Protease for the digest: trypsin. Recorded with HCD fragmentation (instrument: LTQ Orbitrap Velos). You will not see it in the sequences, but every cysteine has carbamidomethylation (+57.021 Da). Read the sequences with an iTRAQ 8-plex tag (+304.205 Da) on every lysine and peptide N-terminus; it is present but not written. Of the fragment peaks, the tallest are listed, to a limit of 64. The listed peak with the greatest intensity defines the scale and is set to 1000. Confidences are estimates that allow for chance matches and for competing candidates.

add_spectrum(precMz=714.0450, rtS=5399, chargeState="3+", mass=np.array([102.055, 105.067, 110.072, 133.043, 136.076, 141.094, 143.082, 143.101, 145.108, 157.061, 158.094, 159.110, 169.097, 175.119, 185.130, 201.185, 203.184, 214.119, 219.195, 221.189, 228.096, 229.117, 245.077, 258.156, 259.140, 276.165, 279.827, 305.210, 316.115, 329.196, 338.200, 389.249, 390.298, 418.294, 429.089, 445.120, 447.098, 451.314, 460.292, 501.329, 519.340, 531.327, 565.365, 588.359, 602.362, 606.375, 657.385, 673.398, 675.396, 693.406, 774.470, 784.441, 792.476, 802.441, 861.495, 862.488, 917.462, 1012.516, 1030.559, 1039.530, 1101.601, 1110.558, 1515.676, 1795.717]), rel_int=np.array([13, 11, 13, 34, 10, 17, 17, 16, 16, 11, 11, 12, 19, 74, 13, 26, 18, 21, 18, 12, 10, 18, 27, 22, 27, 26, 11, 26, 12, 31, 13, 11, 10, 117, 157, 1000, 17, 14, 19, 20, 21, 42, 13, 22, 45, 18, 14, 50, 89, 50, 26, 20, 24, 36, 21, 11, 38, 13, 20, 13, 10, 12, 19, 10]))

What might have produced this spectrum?
LTSSVSCALDEAAAALTR
How sure: 99%

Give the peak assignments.
418.294 (b1), 675.396 (b4-H2O), 175.119 (y1), 693.406 (b4), 673.398 (y7), 602.362 (y6), 531.327 (y5), 917.462 (y9), 802.441 (y8), 133.043 (Imm-C(cam)), 259.140 (y2-NH3), 305.210 (intact tag), 276.165 (y2), 774.470 (b5-H2O), 792.476 (b5), 258.156 (y2-H2O), 588.359 (b3-H2O), 861.495 (b6-H2O), 519.340 (b2), 214.119 (int(AAA)), 501.329 (b2-H2O), 1030.559 (y10), 784.441 (y8-H2O), 460.292 (y4), 606.375 (b3), 1039.530 (b7), 1012.516 (y10-H2O), 102.055 (Imm-E), 1110.558 (b8), 316.115 (int(DEA)), 158.094 (y1-NH3), 862.488 (b6-H2O M+1), 389.249 (y3), 1101.601 (y11), 390.298 (a1)

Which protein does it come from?
Ankyrin repeat domain-containing protein 17 (Ankrd17, A0A8I6AAR9, Rattus norvegicus), residues 189 to 206; the same sequence is also encoded elsewhere (other genes: 2).

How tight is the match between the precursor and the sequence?
Against the calculated m/z of 714.0456, the error is -0.8 ppm.